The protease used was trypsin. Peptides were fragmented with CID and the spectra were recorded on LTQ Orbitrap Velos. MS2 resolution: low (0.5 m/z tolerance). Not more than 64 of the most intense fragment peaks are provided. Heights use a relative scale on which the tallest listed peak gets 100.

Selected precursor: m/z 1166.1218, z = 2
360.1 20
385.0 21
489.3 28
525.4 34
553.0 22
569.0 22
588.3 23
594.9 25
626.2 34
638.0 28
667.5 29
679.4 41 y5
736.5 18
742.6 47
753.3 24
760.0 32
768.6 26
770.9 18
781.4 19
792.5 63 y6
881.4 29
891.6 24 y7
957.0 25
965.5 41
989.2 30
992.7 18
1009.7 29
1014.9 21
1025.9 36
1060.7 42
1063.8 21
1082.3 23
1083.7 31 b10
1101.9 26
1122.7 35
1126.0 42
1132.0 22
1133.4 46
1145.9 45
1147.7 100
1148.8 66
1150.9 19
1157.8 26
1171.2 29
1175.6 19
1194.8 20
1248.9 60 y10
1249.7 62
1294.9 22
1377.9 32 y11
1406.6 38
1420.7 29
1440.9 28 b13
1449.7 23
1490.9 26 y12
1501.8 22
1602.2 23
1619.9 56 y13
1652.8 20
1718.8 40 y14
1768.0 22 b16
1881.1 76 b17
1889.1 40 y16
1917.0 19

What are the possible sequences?
IETVLGVELELDEVIDLFER [0.98]

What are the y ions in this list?
y5, y6, y7, y10, y11, y12, y13, y14 and y16.

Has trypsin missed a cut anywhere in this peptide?
Zero.

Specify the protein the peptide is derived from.
Phenylalanine--tRNA ligase beta subunit (pheT, A0A6C0UMC1), residues 296 to 315.

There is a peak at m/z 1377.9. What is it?
m/z 1377.9 represents y11, namely the last 11 residues (ELDEVIDLFER), charge 1+.